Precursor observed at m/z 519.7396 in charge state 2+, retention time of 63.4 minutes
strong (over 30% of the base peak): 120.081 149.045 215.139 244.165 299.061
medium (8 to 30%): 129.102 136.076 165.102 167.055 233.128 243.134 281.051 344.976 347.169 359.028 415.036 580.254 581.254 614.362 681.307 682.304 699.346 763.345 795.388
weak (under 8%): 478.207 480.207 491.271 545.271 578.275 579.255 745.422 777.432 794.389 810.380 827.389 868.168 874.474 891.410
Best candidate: FQAM[Oxidation]WDPK - 99%
Mods: oxidation on M4 | Chemical formula: C48H67N11O13S | Theoretical neutral mass: 1037.4641 Da | Explained intensity: 23% | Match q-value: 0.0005 | Source protein: WD repeat-containing protein 76 (WDR76, Q9H967) | Taxon: Homo sapiens | Residues whose order the peaks leave open: W5-D6, P7-K8
Peaks accounted for:
| m/z | ion |
|---|---|
| 244.165 | y2 |
| 545.271 | y4 |
| 763.345 | y6 |
| 891.410 | y7 |
| 347.169 | b3 |
| 129.102 | y1-H2O |
| 699.346 | y6-CH4SO |
| 120.081 | Imm-F |

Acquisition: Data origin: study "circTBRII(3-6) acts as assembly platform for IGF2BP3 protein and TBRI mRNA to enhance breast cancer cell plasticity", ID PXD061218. Sampled organism(s): Homo sapiens. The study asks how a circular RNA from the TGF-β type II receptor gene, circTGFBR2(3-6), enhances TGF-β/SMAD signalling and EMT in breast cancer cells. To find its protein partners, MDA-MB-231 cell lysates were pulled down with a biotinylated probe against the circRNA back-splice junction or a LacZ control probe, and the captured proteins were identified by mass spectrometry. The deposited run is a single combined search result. Experimental condition: strain: MDA-MB-231; material: cell lysate; extract: RNA pull-down with biotinylated antisense probe, on-bead tryptic digest. Cleavage enzyme: trypsin. MS instrument: Orbitrap Exploris 480 | fragmentation: HCD.